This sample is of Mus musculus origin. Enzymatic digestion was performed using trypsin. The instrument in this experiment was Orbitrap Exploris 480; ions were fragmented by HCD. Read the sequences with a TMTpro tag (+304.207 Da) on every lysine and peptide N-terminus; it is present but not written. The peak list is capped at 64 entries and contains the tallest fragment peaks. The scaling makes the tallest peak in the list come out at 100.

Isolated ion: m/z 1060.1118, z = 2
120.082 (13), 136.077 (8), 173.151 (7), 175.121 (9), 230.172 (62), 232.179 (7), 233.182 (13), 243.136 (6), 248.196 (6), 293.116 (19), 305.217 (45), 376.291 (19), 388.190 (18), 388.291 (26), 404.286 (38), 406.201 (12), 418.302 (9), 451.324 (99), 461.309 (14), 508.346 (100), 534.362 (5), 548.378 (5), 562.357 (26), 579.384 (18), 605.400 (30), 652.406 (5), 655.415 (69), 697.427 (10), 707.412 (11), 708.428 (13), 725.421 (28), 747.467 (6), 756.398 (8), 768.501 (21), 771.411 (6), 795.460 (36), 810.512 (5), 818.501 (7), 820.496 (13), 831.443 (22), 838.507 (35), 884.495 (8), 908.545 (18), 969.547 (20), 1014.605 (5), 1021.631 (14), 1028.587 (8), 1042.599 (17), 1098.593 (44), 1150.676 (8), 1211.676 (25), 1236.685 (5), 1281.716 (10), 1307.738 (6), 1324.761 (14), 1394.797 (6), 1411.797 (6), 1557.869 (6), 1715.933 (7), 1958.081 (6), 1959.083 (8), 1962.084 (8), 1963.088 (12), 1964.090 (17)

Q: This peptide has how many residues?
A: 13 residues.

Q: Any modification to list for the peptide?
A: Modifications to report: none.

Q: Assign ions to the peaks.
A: 451.32 (y1 +K), 579.38 (y2 +Q), 708.43 (y3 +E), 795.46 (y4 +S), 908.55 (y5 +L), 1021.63 (y6 +L), 1150.68 (y7 +E), 1281.72 (y8 +M), 1394.80 (y9 +L), 1557.87 (y10 +Y), 1715.93 (y12 +GT), 404.29 (b1 +V), 461.31 (b2 +G), 562.36 (b3 +T), 725.42 (b4 +Y), 838.51 (b5 +L), 969.55 (b6 +M), 1098.59 (b7 +E), 1211.68 (b8 +L), 1324.76 (b9 +L), 1411.80 (b10 +S), 707.41 (b4-18), 820.50 (b5-18), 376.29 (a1), 534.36 (a3), 697.43 (a4), 810.51 (a5), 243.14 (internal EL), 136.08 (imm. Y), 305.22 (intact tag)

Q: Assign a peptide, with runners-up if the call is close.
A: VGTYLMELLSEQK
Est. probability: 99%
Other contenders: none found

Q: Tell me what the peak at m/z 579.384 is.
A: The peak at m/z 579.384 is the ion y2, which here means the last 2 residues (QK), charge 1+.

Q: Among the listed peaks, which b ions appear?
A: b1, b2, b3, b4, b5, b6, b7, b8, b9 and b10.

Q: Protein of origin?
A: Ethanolamine-phosphate phospho-lyase (Etnppl, Q8BWU8), residues 339 to 351.

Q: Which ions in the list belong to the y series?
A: y1, y2, y3, y4, y5, y6, y7, y8, y9, y10 and y12.